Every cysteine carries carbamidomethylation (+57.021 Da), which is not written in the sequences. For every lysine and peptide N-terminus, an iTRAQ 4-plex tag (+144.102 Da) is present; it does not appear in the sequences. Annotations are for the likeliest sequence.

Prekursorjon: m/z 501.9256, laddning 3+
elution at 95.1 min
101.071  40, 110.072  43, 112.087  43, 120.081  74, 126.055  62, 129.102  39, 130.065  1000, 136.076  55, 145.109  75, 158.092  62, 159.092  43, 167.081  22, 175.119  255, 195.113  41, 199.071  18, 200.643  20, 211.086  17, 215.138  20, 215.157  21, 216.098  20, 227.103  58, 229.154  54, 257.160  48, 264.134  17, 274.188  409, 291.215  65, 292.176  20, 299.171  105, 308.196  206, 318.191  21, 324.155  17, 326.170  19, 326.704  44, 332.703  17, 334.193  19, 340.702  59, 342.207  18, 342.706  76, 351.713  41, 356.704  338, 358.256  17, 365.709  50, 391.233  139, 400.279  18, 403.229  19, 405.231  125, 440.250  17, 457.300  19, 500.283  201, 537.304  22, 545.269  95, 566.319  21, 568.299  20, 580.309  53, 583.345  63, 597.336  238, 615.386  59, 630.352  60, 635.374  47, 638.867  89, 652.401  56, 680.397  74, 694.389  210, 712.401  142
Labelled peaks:
mz,ion
175.119,y1 +R
274.188,y2 +V
403.229,y3 +E
500.283,y4 +P
597.336,y5 +P
299.171,y5++
694.389,y6 +P
400.279,b2 +VR
200.643,b2++
457.300,b3 +G
229.154,b3++
158.092,y1-NH3
257.160,y2-NH3
580.309,y5-NH3
712.401,b5-H3PO4
356.704,b5-H3PO4++
405.231,b6-H3PO4++
195.113,PP internal
227.103,PE internal
324.155,PPE internal
326.170,PEV internal
112.087,imm(R-NH3)
159.092,imm(W)
145.109,intact tag
Call: VRGWS(+79.97)PPPEVR (very strong, 99%)
PTMs: phosphorylation on S5
Chemical formula: C62[13C]3H103N19[15N]O19P
Mass error: +2.2 ppm
Share of listed intensity explained: 48%
Backbone bonds with an ion: 8 of 10
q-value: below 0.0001
Measured neutral mass: 1502.755 Da

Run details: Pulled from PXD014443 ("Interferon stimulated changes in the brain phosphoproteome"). The origin of the sample is Mus musculus. The digesting enzyme was trypsin. Source instrument: Q Exactive.